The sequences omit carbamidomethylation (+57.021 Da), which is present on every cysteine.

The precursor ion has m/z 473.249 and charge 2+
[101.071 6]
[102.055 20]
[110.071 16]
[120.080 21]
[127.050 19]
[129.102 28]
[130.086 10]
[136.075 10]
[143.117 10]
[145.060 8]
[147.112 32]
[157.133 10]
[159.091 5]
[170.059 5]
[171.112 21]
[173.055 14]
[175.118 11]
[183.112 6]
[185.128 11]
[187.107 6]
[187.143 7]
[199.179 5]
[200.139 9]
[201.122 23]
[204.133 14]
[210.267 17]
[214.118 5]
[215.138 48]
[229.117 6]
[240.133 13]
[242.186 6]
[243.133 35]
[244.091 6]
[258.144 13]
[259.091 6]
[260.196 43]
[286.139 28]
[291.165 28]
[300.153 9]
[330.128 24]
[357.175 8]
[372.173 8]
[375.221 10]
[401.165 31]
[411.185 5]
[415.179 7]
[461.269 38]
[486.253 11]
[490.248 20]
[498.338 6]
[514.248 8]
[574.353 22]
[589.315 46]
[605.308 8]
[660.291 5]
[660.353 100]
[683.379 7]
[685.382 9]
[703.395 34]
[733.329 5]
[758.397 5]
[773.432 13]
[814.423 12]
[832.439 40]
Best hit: GDIAVDDIK, 99%
PTMs: none | Chemical formula: C40H68N10O16 | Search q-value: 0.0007 | From protein: Metalloendopeptidase (LOC116294079, A0A6P8HM97) | Observed mass: 944.483 Da | Order taken from the database: G1-D2
Annotation: 147.112 y(1)+, 260.196 y(2)+, 375.221 y(3)+, 490.248 y(4)+, 589.315 y(5)+, 660.353 y(6)+, 773.432 y(7)+, 173.055 b(2)+, 286.139 b(3)+, 357.175 b(4)+, 129.102 y(1)-H2O+, 130.086 y(1)-NH3+, 242.186 y(2)-H2O+, 145.060 a(2)+, 258.144 a(3)+, 300.153 DIA internal, 330.128 VDD internal, 401.165 AVDD internal

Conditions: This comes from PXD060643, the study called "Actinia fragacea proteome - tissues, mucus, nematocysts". Species of origin: Actinia fragacea. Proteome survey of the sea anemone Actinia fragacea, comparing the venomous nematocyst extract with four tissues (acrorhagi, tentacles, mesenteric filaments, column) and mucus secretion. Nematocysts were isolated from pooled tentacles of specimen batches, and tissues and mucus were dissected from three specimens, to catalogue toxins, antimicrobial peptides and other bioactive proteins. For digestion, trypsin was used. Instrument: Q Exactive HF.